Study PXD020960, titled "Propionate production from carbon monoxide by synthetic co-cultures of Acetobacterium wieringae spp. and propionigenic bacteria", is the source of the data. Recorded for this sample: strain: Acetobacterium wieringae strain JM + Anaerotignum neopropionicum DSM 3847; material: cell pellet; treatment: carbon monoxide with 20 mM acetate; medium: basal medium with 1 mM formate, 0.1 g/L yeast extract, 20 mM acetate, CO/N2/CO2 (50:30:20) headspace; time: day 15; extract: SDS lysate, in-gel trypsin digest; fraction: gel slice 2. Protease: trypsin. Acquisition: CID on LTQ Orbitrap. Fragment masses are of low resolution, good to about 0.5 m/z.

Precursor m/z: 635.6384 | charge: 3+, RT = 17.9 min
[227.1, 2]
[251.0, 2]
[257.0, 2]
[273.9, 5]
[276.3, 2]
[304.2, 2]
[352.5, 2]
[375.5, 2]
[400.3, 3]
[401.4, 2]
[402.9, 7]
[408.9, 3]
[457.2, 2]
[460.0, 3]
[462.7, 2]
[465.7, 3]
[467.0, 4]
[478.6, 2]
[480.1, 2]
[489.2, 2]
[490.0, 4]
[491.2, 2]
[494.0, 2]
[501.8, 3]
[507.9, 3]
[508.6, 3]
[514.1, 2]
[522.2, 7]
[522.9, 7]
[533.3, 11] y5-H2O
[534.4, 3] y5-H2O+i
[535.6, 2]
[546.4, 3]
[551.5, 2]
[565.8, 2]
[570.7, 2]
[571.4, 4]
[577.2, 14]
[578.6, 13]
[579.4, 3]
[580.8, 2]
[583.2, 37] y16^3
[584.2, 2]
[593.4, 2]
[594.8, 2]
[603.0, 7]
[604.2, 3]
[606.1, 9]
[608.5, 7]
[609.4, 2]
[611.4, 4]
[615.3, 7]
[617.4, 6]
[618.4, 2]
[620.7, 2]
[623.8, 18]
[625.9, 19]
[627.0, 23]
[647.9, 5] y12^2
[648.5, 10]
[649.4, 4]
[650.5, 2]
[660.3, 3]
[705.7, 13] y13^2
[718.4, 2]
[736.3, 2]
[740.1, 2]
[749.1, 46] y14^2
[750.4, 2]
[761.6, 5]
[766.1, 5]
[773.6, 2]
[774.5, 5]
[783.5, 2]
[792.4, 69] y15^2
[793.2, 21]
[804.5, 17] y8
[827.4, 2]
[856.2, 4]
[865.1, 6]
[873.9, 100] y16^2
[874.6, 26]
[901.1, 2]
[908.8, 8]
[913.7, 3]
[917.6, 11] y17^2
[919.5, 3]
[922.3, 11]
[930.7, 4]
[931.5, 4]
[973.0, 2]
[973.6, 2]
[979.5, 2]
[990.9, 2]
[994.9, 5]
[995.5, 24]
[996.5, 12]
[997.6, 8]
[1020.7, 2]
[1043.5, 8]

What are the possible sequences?
ASYSSDYAQKPVGSGPYK - high

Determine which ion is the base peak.
The peak at m/z 873.9 belongs to y16^2, i.e. the last 16 residues (YSSDYAQKPVGSGPYK), charge 2+.

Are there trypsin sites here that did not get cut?
Missed sites: 0.

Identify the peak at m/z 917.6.
That peak, m/z 917.6, is y17^2: the last 17 residues (SYSSDYAQKPVGSGPYK), charge 2+.